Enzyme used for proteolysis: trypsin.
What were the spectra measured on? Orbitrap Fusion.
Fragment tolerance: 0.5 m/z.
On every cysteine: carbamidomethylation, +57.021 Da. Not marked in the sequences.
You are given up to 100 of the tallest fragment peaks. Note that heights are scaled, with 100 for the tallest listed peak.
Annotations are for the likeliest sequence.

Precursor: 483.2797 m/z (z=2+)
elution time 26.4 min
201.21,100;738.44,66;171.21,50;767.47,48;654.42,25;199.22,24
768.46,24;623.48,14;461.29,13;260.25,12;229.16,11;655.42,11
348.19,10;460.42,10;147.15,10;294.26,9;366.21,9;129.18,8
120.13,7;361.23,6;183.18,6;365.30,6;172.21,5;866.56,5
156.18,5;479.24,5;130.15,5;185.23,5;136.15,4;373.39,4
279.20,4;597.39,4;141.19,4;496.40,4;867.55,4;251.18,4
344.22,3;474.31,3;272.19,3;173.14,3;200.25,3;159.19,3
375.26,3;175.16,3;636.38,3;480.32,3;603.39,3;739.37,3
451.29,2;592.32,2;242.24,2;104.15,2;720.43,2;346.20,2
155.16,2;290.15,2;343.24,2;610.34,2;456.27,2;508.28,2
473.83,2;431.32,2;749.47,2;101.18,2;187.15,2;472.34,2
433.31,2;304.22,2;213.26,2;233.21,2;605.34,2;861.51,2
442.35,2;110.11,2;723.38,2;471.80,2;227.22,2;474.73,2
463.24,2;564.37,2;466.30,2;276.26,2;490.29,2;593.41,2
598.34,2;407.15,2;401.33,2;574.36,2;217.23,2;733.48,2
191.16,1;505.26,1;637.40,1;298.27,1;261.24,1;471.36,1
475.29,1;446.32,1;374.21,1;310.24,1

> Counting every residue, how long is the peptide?
It contains 9 residues.

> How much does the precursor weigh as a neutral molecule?
M = (m/z − 1.00728) × 2 = 964.545 Da.

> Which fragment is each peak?
171.21,a2
767.47,y7
654.42,y6
199.22,b2
768.46,y7 iso1
655.42,y6 iso1
348.19,y3-NH3
147.15,y1
294.26,y2 or b3-H2O
129.18,y1-H2O
120.13,imm(F)
365.30,y3
866.56,y8
597.39,y5
496.40,y4
867.55,y8 iso1
636.38,y6-H2O
104.15,imm(M)
598.34,y5 iso1

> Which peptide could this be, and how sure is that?
VVIGTMAFK (firm)

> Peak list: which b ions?
b2.